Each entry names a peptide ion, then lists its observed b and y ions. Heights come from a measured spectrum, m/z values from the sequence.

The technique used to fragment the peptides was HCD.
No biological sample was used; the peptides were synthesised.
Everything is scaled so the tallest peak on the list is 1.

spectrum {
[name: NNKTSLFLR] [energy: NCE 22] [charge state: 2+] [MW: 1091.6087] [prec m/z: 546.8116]
Mass	Int.	Ion
864.530	0.40	y7
736.435	1.00	y6
635.388	0.40	y5
489.790	0.20	y8++
432.769	0.20	y7++
229.093	0.40	b2
}

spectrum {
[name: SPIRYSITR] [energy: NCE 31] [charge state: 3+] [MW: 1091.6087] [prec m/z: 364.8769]
Mass	Int.	Ion
639.346	0.14	y5
617.341	0.02	b5
503.296	0.40	y8++
476.283	0.09	y4
454.769	1.00	y7++
398.227	0.21	y6++
389.251	0.07	y3
309.174	0.02	b5++
276.167	0.11	y2
185.092	0.03	b2
175.119	0.20	y1
}

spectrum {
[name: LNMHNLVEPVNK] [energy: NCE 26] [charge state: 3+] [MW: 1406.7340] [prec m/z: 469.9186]
Mass	Int.	Ion
1049.574	0.02	y9
951.472	0.04	b8
912.515	0.12	y8
822.429	0.15	b7
798.472	0.05	y7
723.361	0.51	b6
685.388	0.24	y6
647.832	0.61	y11++
610.277	0.24	b5
590.811	0.28	y10++
586.320	0.58	y5
525.291	0.21	y9++
496.234	0.05	b4
476.239	0.03	b8++
457.277	1.00	y4
411.718	0.03	b7++
362.184	0.10	b6++
360.224	0.08	y3
343.198	0.02	y6++
305.642	0.07	b5++
261.156	0.38	y2
229.142	0.25	y4++
228.134	0.13	b2
147.113	0.09	y1
}

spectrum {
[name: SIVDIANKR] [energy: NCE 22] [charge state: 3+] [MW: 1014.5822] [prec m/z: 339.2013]
Mass	Int.	Ion
716.405	0.12	y6
601.378	0.12	y5
488.294	0.15	y4
464.782	0.05	y8++
417.257	0.05	y3
408.240	1.00	y7++
358.706	0.17	y6++
301.193	0.18	y5++
201.123	0.11	b2
175.119	0.02	y1
}

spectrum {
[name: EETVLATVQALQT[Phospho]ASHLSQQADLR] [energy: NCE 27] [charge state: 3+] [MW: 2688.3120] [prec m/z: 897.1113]
Mass	Int.	Ion
1216.121	0.09	y22++
1165.597	0.09	y21++
1116.063	0.82	y20++
1067.559	0.29	y9
1059.521	1.00	y19++
1024.002	0.73	y18++
973.478	0.31	y17++
859.915	0.39	y15++
824.396	0.16	y14++
817.416	0.17	y7
643.330	0.09	b6
602.326	0.12	y5
572.293	0.15	b5
459.209	0.16	b4
360.140	0.23	b3
288.203	0.20	y2
259.092	0.17	b2
175.119	0.06	y1
}

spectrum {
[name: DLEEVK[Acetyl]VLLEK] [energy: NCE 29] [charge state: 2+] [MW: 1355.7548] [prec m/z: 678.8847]
Mass	Int.	Ion
1128.651	0.58	y9
999.608	0.66	y8
870.566	0.63	y7
771.497	0.75	y6
586.272	0.43	b5
487.203	0.73	b4
358.161	0.59	b3
229.118	1.00	b2
}

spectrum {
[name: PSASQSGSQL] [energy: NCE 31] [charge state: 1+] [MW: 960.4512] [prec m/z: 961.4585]
Mass	Int.	Ion
830.364	0.46	b9
702.305	0.32	b8
558.252	0.58	b6
471.220	1.00	b5
343.161	0.42	b4
256.129	0.43	b3
185.092	0.24	b2
}

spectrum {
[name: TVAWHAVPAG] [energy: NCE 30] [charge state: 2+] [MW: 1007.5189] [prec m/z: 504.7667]
Mass	Int.	Ion
808.410	0.13	y8
765.404	0.47	b7
666.336	0.35	b6
595.299	0.08	b5
551.294	0.03	y6
458.240	0.02	b4
431.732	0.05	b8++
383.206	0.06	b7++
343.198	0.03	y4
333.672	0.03	b6++
272.160	0.04	b3
244.129	1.00	y3
201.123	0.27	b2
147.076	0.01	y2
}

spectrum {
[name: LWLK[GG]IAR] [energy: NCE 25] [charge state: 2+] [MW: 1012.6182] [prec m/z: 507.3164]
Mass	Int.	Ion
900.541	0.10	y6
839.514	0.04	b6
768.477	0.04	b5
714.462	1.00	y5
655.393	0.07	b4
601.378	0.36	y4
450.774	0.30	y6++
413.255	0.06	b3
359.240	0.12	y3
357.735	0.14	y5++
300.171	0.48	b2
246.156	0.10	y2
175.119	0.08	y1
}

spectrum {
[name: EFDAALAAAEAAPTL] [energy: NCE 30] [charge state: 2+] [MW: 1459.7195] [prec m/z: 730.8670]
Mass	Int.	Ion
1060.495	0.04	b11
989.457	0.05	b10
860.415	0.06	b9
789.378	0.09	b8
743.393	0.02	y8
718.341	0.09	b7
672.356	0.02	y7
647.304	0.07	b6
601.319	0.02	y6
534.219	0.10	b5
463.182	0.04	b4
401.239	0.10	y4
392.145	0.05	b3
330.202	1.00	y3
277.118	0.03	b2
233.150	0.16	y2
132.102	0.04	y1
}

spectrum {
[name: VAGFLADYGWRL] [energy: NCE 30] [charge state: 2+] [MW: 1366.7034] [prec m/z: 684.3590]
Mass	Int.	Ion
1268.642	0.12	y11
1197.605	0.38	y10
1140.584	0.08	y9
993.515	0.58	y8
880.431	1.00	y7
809.394	0.47	y6
694.367	0.55	y5
674.351	0.01	b7
559.324	0.02	b6
531.304	0.24	y4
497.261	0.03	y8++
488.287	0.05	b5
474.282	0.06	y3
375.203	0.19	b4
288.203	0.09	y2
228.134	0.51	b3
171.113	0.44	b2
}

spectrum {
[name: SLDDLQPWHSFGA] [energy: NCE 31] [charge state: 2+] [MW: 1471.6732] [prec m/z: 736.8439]
Mass	Int.	Ion
1272.564	0.14	y11
1157.537	0.06	y10
1042.510	0.06	y9
929.426	0.06	y8
801.368	1.00	y7
704.315	0.08	y6
672.320	0.07	b6
663.809	0.02	b11++
544.261	0.21	b5
518.236	0.32	y5
431.177	0.40	b4
316.150	0.20	b3
294.145	0.03	y3
201.123	0.36	b2
147.076	0.04	y2
}